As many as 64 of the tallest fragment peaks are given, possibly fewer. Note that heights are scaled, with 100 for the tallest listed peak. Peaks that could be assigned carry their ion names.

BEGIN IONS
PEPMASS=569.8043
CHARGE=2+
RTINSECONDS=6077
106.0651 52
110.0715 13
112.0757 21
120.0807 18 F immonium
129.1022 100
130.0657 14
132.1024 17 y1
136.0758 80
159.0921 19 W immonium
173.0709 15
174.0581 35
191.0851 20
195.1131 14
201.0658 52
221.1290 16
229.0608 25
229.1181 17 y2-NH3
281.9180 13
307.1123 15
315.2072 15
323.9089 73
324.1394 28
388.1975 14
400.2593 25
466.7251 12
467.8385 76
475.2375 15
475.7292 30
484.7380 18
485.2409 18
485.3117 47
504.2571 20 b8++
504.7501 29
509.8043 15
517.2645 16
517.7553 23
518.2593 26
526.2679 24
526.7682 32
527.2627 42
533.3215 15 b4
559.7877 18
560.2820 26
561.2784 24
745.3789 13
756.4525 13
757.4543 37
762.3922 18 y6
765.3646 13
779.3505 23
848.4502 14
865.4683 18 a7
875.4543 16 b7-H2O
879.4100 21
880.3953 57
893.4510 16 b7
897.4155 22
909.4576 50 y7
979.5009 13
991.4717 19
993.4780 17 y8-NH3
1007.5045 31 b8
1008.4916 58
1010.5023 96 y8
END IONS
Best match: KTFRWSSNL
Match confidence: almost certain, 99%
Runners-up: none close
Calculated mass: 1137.5931 Da
Intensity explained: 20%
Backbone bonds with an ion: 6 of 8
Order not shown by the fragments: W5-S7

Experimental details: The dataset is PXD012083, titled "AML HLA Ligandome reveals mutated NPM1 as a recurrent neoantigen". Sample origin: Homo sapiens. Experimental condition: material: peripheral blood mononuclear cells; clinical group: acute myeloid leukemia; extract: HLA-bound peptides (immunoprecipitation). Enzyme: none (no digestion step). Ions fragmented via HCD.